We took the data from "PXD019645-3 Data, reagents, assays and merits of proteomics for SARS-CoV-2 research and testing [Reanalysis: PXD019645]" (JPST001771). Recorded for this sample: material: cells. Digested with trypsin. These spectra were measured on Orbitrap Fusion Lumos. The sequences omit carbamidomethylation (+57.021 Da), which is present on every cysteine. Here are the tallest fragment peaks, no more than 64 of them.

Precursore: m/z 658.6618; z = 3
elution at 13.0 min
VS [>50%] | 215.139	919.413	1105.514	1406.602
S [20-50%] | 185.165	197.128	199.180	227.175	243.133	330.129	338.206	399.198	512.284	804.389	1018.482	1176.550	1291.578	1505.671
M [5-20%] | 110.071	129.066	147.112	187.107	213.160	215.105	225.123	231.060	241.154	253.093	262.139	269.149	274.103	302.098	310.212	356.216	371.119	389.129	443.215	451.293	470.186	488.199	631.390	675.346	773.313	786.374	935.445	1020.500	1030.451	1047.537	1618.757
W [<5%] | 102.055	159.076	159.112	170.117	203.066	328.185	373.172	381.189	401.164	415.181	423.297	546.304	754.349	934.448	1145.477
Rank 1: EIILVDDASVDEYLHDK, probability 0.99
Mods: none
Monoisotopic mass: 1972.9630 Da
Error: +0.3 ppm
Explained intensity: 85%
Backbone bonds with an ion: 15 of 16
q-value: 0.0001
Residues whose order the peaks leave open: E1-I2
Assigned peaks: {"a2+": 215.139, "y7+": 919.413, "y9+": 1105.514, "y12+": 1406.602, "y3+": 399.198, "b2+": 243.133, "y8+": 1018.482, "y13+": 1505.671, "y10+": 1176.550, "internal-LV-CO": 185.165, "y11+": 1291.578, "internal-II-CO": 199.180, "internal-II": 227.175, "b3-H2O+": 338.206, "y6+": 804.389, "internal-VDD": 330.129, "y4+": 512.284, "y5+": 675.346, "y2+": 262.139, "b3+": 356.216, "y14+": 1618.757, "internal-DD": 231.060, "internal-DDA": 302.098, "internal-LV": 213.160, "b2-H2O+": 225.123, "internal-HD": 253.093, "b4-H2O+": 451.293, "internal-DDAS": 389.129, "internal-LVDD": 443.215, "internal-SV": 187.107, "immonium H": 110.071, "y1+": 147.112, "y6-H2O+": 786.374, "internal-DAS": 274.103, "internal-VDDA": 401.164, "internal-LVD": 328.185, "internal-SV-CO": 159.112, "y3-H2O+": 381.189, "internal-DD-CO": 203.066, "internal-AS": 159.076, "a1+": 102.055, "internal-DASV": 373.172}